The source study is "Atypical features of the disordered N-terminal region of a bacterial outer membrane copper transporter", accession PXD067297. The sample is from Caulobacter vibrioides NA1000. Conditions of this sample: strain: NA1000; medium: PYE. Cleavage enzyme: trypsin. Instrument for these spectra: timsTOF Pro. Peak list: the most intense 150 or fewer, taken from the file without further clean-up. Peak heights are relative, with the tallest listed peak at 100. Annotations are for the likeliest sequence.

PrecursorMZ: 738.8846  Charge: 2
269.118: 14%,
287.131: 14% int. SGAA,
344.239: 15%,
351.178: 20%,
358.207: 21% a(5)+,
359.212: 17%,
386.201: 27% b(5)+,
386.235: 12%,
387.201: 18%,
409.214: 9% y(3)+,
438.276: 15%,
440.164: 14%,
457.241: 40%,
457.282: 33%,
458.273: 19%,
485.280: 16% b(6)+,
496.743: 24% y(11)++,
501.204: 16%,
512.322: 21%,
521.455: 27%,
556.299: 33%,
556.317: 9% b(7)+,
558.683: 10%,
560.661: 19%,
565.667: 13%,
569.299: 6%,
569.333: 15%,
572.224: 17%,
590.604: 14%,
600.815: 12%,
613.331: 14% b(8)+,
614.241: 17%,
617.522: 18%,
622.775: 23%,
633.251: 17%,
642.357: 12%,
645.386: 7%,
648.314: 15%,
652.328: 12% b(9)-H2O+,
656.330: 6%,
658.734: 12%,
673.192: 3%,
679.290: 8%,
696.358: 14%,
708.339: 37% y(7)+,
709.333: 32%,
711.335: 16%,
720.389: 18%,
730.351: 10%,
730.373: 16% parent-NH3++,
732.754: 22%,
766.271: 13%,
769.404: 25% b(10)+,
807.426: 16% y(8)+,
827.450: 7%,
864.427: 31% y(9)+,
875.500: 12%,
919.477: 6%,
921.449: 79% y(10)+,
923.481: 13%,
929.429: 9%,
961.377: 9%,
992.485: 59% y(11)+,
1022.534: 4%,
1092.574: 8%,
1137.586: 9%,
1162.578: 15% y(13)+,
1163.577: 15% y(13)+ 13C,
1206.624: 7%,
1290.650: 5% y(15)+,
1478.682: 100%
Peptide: VSGAAVAGGVGGANYAR [0.99]
Molecular formula: C62H101N21O21
Calculated monoisotopic mass: 1475.7481 Da
Matched intensity: 34%
Observed mass: 1475.755 Da
Termini: one end was not made by the enzyme
Order not fixed by the main ion series: V1-S2, G3-A4, G11-N14, Y15-R17